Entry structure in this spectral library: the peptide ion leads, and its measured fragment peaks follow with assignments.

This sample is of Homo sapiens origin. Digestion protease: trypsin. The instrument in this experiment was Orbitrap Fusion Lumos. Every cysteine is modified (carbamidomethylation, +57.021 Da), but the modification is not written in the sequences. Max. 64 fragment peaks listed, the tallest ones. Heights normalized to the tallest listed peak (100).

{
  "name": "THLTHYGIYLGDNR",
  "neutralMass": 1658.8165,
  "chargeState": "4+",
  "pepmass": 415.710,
  "peak_mz": [137.0788, 143.1178, 147.1124, 158.0921, 159.0913, 170.0594, 175.1186, 187.0864, 195.0873, 202.1067, 222.0861, 239.1133, 244.1071, 255.1088, 255.1457, 272.1350, 272.1722, 281.6583, 289.1615, 295.6550, 301.1287, 310.1760, 341.6859, 342.1813, 349.6842, 352.1973, 358.1503, 359.2031, 363.1888, 377.1871, 396.6919, 397.7177, 404.1883, 405.6977, 444.1843, 448.2423, 453.2423, 461.2095, 462.2286, 462.7409, 472.2871, 488.2807, 529.3082, 529.7734, 532.2708, 543.7739, 544.2858, 554.2944, 559.3177, 562.3071, 572.2859, 574.2961, 590.3041, 645.3530, 657.3719, 672.3994, 685.3665, 701.3646, 715.3787, 737.3385, 753.3644, 810.3854, 895.4712, 923.4684],
  "RelativeIntensity": [9, 4, 5, 5, 57, 9, 20, 12, 4, 4, 4, 23, 5, 7, 6, 19, 8, 6, 100, 6, 4, 4, 6, 4, 20, 10, 10, 24, 5, 12, 4, 6, 18, 85, 8, 46, 5, 96, 24, 13, 17, 4, 79, 5, 9, 4, 5, 10, 8, 4, 14, 13, 16, 6, 6, 4, 4, 4, 4, 4, 7, 32, 6, 22],
  "ion": ["", "", "", "y1-17", "", "", "y1", "", "", "", "", "b2", "", "", "", "y2-17", "", "", "y2", "b5^2", "", "", "", "", "", "b3", "", "", "", "b6^2", "b7-18^2", "", "y3", "b7^2", "y4-17", "", "b4", "y4", "", "", "", "", "", "", "", "b9^2", "", "", "", "a5", "", "y5", "b5", "", "", "", "", "", "", "", "b6", "b7", "a8", "b8"]
}
Match probability: 99%

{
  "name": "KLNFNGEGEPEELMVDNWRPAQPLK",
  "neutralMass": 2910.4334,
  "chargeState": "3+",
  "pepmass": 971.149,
  "peak_mz": [183.1487, 211.1440, 227.1017, 227.1751, 242.1860, 260.1964, 262.1175, 282.1800, 310.1763, 339.2006, 356.1443, 356.2218, 357.2484, 469.2293, 555.3135, 612.4052, 653.3928, 673.3051, 693.8410, 753.3851, 803.3958, 809.5005, 860.4169, 868.4125, 913.4829, 953.5067, 961.9875, 965.8033, 989.4649, 1055.5181, 1070.5403, 1098.5112, 1109.6191, 1148.5613, 1205.0813, 1207.6130, 1211.6007, 1214.5709, 1215.5638, 1224.6464, 1269.5958, 1270.5743, 1278.0935, 1289.6152, 1290.6105, 1323.7128, 1325.6866, 1326.5918, 1336.1263, 1344.6025, 1386.6691, 1392.1598, 1392.6857, 1454.7546, 1455.7401, 1457.6871, 1487.7147, 1488.7190, 1495.7164, 1566.7281, 1567.7996, 1568.8218, 1696.8743, 1922.9717],
  "RelativeIntensity": [25, 14, 21, 13, 13, 13, 12, 14, 14, 14, 41, 20, 75, 16, 15, 28, 25, 15, 18, 11, 12, 14, 12, 13, 15, 22, 41, 22, 100, 20, 15, 15, 41, 14, 15, 14, 14, 11, 24, 62, 13, 15, 35, 12, 14, 48, 13, 15, 17, 32, 71, 13, 12, 45, 26, 28, 13, 15, 13, 17, 25, 15, 14, 17],
  "ion": ["int. PL-28", "int. PL", "int. EP", "", "b2", "y2", "int. NF", "", "", "b3-17", "int. EPE", "", "y3", "int. PEEL", "y9^2", "", "y6", "", "", "", "b7", "y7", "b8", "", "", "", "y16^2", "", "b9", "", "", "", "y9", "", "y21^2", "y10-17", "", "", "b11", "y10", "b22-17^2", "", "b22^2", "", "", "y11", "", "b12-18", "", "b12", "", "y24^2", "", "y12", "", "b13", "", "", "", "", "", "", "y14", "y16"]
}
Match probability: 99%

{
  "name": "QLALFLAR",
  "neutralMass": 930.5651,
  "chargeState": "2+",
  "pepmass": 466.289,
  "peak_mz": [101.0707, 110.0711, 120.0805, 129.0656, 129.1019, 136.0756, 140.1431, 141.1020, 157.1332, 158.0917, 169.0969, 169.1334, 175.1187, 178.2154, 185.0917, 185.1279, 186.1237, 196.1442, 197.1282, 199.1804, 201.1226, 213.0868, 214.1548, 215.1384, 217.1371, 224.1392, 225.1240, 227.1754, 229.1292, 231.1235, 233.1649, 237.1956, 240.1342, 242.1495, 246.1559, 261.1588, 268.1661, 276.1343, 282.1813, 295.1768, 296.1603, 308.1959, 313.1872, 325.2234, 332.1958, 336.2289, 342.2121, 353.2183, 359.2403, 367.2709, 381.2500, 395.2651, 409.2451, 421.2762, 438.3078, 457.2847, 506.3085, 540.7745, 619.3924, 690.4287, 720.4377, 803.5134, 835.4645, 838.4267],
  "RelativeIntensity": [6, 5, 38, 5, 9, 4, 5, 11, 10, 3, 42, 3, 23, 7, 4, 7, 5, 41, 27, 5, 3, 5, 29, 3, 3, 18, 3, 4, 5, 3, 6, 4, 18, 7, 12, 6, 6, 4, 50, 9, 5, 5, 5, 18, 4, 6, 3, 29, 28, 12, 7, 14, 7, 3, 15, 39, 76, 3, 37, 100, 8, 10, 13, 3],
  "ion": ["a1", "", "imm. F", "", "", "", "", "", "int. LA-28", "y1-17", "", "", "y1", "", "", "int. LA", "", "", "", "", "", "", "a2", "", "", "b2-18", "b2-17", "", "y2-17", "", "int. LF-28", "", "", "b2", "y2", "int. LF", "", "", "", "b3-18", "b3-17", "", "b3", "", "int. ALF", "", "y3-17", "", "y3", "", "", "", "b4-17", "", "", "precursor-18^2", "y4", "", "y5", "y6", "", "y7", "", ""]
}
Match probability: 99%

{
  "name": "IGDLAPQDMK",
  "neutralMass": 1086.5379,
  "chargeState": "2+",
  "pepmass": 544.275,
  "peak_mz": [110.0705, 120.0800, 127.0858, 129.1015, 130.0854, 136.0749, 143.1171, 147.1120, 155.0806, 157.1328, 171.1120, 173.1275, 175.1180, 185.1279, 185.1639, 187.1069, 189.0865, 199.1074, 201.1222, 212.1021, 217.0806, 223.1541, 226.1179, 227.1012, 244.1285, 246.1560, 251.1493, 278.1528, 286.1389, 310.6600, 333.1919, 338.1817, 341.1440, 357.1755, 371.2277, 393.1792, 442.2633, 449.2135, 466.2407, 467.2281, 472.1854, 523.2617, 535.2808, 579.8691, 600.2790, 603.2825, 618.2910, 620.3114, 689.3285, 707.9218, 708.4171, 724.8338, 748.3365, 762.4044, 802.4086, 818.4185, 819.4202, 861.4184, 876.4432, 917.4358, 932.5047, 974.4585, 989.5214, 1045.6401],
  "RelativeIntensity": [12, 5, 11, 21, 5, 15, 6, 13, 15, 6, 13, 7, 19, 6, 5, 24, 13, 5, 10, 10, 8, 7, 6, 9, 6, 5, 12, 10, 51, 7, 9, 10, 20, 24, 12, 10, 5, 5, 9, 9, 8, 8, 6, 6, 5, 7, 100, 29, 45, 6, 6, 10, 9, 6, 21, 8, 12, 6, 11, 18, 9, 59, 19, 5],
  "ion": ["", "", "", "y1-18", "y1-17", "", "a2", "y1", "", "int. LA-28", "b2", "", "", "int. LA", "", "", "", "", "", "", "", "", "int. PQ", "", "", "", "", "y2", "b3", "", "", "", "int. PQD", "int. GDLA", "", "y3", "", "", "", "", "int. PQDM", "", "", "", "y5-18", "", "y5", "", "y6", "", "", "", "", "", "y7", "", "", "", "", "y8", "", "y9", "", ""]
}
Match probability: 99%

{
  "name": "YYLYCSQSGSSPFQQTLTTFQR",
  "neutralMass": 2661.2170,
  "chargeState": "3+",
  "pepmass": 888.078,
  "peak_mz": [156.0764, 175.1181, 178.2166, 183.1130, 210.3286, 210.8723, 217.1328, 221.8380, 245.1270, 259.6764, 286.1469, 299.1380, 327.1334, 345.5823, 373.1855, 440.2150, 450.2462, 551.2999, 652.3394, 683.8670, 765.4265, 866.4722, 944.5048, 945.4918, 994.5275, 1122.5847, 1366.7294],
  "RelativeIntensity": [14, 32, 96, 16, 18, 19, 49, 15, 35, 15, 21, 77, 44, 19, 43, 43, 35, 42, 88, 34, 80, 98, 30, 29, 100, 52, 33],
  "ion": ["", "y1", "", "", "", "", "int. PF-28", "", "int. PF", "", "y2-17", "a2", "b2", "", "int. PFQ", "b3", "y3", "y4", "y5", "y11^2", "y6", "y7", "", "", "y8", "y9", "y11"]
}
Match probability: 99%